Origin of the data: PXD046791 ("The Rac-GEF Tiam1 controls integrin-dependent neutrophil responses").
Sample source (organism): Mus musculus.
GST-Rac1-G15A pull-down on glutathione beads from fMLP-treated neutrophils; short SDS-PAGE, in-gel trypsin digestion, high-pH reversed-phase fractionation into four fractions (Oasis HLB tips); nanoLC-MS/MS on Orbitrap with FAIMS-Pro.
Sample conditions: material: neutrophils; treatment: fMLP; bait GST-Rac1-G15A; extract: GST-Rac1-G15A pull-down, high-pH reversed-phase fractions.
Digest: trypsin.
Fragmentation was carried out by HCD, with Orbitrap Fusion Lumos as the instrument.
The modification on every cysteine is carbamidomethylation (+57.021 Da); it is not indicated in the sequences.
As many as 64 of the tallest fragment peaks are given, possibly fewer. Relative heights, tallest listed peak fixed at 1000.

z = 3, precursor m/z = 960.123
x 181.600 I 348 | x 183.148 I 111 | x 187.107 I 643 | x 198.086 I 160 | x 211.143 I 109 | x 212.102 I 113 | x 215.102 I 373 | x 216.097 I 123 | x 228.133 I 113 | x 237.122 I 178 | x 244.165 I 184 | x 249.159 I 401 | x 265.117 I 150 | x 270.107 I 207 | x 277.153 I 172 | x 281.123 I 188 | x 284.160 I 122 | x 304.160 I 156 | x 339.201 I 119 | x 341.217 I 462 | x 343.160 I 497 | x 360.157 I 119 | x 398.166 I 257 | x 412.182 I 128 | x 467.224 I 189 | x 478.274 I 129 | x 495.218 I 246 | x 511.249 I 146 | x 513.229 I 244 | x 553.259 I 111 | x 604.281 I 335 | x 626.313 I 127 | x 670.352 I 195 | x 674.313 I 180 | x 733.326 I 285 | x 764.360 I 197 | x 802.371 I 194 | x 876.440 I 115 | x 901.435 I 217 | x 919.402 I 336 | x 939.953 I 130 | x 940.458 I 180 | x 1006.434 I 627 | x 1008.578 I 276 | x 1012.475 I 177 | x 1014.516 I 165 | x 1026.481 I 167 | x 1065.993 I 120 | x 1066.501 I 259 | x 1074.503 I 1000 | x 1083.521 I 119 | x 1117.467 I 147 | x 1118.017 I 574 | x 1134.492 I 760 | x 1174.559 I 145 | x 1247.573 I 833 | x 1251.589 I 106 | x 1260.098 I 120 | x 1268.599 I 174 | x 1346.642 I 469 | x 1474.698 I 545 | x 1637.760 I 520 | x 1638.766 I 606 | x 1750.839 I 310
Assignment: DVQSTLSPGDQLYQVIQSWEHYRE, 99%
Modified residues: none; Calculated monoisotopic mass: 2877.3570 Da; Backbone bonds with an ion: 18 of 23; Source protein: Peptidoglycan recognition protein 1 (Pglyrp1, O88593); Residues: 159-182; Protein's organism: Mus musculus; Precursor neutral mass: 2877.347 Da; Residues whose order the peaks leave open: D1-V2, S4-T5, P8-D10, R23-E24
Interpreted peaks:
* 187.107 = a2
* 198.086 = internal QS-H2O
* 215.102 = b2
* 216.097 = internal QS
* 228.133 = internal VQ
* 249.159 = internal LY-CO
* 270.107 = internal PGD
* 277.153 = internal LY
* 304.160 = y2
* 341.217 = internal QVI
* 343.160 = b3
* 398.166 = internal PGDQ
* 412.182 = b4-H2O
* 467.224 = y3
* 511.249 = internal PGDQL
* 513.229 = b5-H2O
* 604.281 = y4
* 626.313 = b6-H2O
* 674.313 = internal PGDQLY
* 733.326 = y5
* 919.402 = y6
* 939.953 = y14++
* 940.458 = y14++ isotope
* 1006.434 = y7
* 1065.993 = y17-NH3++
* 1066.501 = y17-NH3++ isotope
* 1074.503 = y17++
* 1117.467 = y8-NH3
* 1118.017 = y18++
* 1134.492 = y8
* 1174.559 = y19++
* 1247.573 = y9
* 1260.098 = y21-NH3++
* 1268.599 = y21++
* 1346.642 = y10
* 1474.698 = y11
* 1637.760 = y12
* 1638.766 = y12 isotope
* 1750.839 = y13